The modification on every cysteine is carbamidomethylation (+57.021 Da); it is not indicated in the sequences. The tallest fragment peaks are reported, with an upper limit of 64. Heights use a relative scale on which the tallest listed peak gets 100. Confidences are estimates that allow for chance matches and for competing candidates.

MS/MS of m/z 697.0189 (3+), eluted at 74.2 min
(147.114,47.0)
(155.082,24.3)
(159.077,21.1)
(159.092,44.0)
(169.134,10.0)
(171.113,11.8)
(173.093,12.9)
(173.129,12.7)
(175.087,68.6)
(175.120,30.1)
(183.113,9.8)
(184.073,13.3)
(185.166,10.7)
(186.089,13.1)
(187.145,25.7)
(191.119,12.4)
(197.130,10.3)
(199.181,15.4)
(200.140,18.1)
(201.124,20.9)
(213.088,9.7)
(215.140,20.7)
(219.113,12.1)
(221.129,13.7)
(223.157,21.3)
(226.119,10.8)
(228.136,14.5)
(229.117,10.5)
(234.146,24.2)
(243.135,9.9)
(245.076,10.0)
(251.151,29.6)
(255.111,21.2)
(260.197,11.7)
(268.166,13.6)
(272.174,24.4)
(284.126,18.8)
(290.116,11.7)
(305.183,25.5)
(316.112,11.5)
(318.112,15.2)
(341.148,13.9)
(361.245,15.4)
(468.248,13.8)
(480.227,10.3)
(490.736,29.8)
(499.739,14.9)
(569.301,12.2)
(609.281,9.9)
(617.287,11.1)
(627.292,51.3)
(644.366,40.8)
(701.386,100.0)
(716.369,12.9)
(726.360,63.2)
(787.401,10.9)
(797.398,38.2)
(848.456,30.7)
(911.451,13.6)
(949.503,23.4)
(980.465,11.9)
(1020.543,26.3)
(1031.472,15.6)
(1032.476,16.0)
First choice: HLN(deam)GGFVANSAATFGPGETLK [high]
Formula: C93H141N25O30; Precursor error: +3.5 ppm; Matched intensity: 57%; Bond coverage: 14 of 20; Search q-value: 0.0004; Neutral mass: 2088.035 Da; Stretches of unproven order: H1-L2, N3-G5, N9-S10, P16-E18
Peak labels: 147.114 (y1), 260.197 (y2), 361.245 (y3), 644.366 (y6), 701.386 (y7), 848.456 (y8), 949.503 (y9), 1020.543 (y10), 251.151 (b2), 480.227 (b5), 627.292 (b6), 726.360 (b7), 797.398 (b8), 499.739 (b10++), 609.281 (b6-H2O), 980.465 (b10-H2O), 490.736 (b10-H2O++), 223.157 (a2), 155.082 (internal GP), 159.077 (internal SA), 171.113 (internal VA), 173.093 (internal AT), 186.089 (internal AN), 187.145 (internal TL-CO), 197.130 (internal TL-H2O), 201.124 (internal LN(deam)-CO), 215.140 (internal TL), 229.117 (internal LN(deam)), 284.126 (internal PGE), 341.148 (internal GPGE)

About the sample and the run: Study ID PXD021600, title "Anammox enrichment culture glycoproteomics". Species in the dataset: Candidatus Kuenenia stuttgartensis and Candidatus Brocadia sapporoensis. Sample details: material: enrichment culture biomass. Cleavage enzyme: trypsin. Recorded with HCD fragmentation (instrument: Q Exactive).